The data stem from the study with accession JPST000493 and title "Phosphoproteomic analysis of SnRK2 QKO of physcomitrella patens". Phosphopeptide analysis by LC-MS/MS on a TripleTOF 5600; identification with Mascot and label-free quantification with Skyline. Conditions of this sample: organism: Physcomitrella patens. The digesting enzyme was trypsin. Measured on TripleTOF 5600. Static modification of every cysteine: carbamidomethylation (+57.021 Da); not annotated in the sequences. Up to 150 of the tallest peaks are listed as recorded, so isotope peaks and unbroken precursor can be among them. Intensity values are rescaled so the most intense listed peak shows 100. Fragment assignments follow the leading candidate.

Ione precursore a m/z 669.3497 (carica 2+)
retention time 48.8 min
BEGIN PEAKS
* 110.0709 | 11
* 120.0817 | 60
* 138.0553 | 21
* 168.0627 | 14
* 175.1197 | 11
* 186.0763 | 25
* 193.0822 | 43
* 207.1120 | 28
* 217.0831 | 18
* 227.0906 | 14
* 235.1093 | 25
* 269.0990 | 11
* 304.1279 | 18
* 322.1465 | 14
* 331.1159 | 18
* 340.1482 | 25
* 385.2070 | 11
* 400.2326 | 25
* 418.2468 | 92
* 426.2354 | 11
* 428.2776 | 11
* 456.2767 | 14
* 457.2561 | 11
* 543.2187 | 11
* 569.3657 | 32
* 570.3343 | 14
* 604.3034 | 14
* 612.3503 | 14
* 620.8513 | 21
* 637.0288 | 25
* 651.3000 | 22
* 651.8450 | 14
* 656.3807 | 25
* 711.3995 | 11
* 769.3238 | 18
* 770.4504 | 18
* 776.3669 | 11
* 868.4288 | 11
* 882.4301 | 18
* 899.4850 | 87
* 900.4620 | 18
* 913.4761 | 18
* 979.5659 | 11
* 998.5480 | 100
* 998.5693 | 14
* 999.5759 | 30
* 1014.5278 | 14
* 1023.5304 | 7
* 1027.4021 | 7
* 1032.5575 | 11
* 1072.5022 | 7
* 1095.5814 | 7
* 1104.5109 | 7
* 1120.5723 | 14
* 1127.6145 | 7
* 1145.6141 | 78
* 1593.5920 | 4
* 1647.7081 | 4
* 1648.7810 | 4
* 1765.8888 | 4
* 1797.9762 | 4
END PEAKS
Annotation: imm(F) = 120.0817, y_2 = 193.0822, y_3 = 340.1482, b_4 = 456.2767, b_5 = 569.3657, y_7 = 769.3238, b_7 = 770.4504, y_8 = 882.4301, b_8 = 899.4850, b_9 = 998.5480, b_10-H2O = 1127.6145, b_10 = 1145.6141
Peptide candidates:
1. KLDVISNEVFSS	0.99
Molecular formula: C59H96N14O21
Monoisotopic mass: 1336.6874 Da
Precursor mass error: -1.9 ppm
Share of listed intensity explained: 40%
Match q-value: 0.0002
Residues the ladder does not order: K1-V4, S6-N7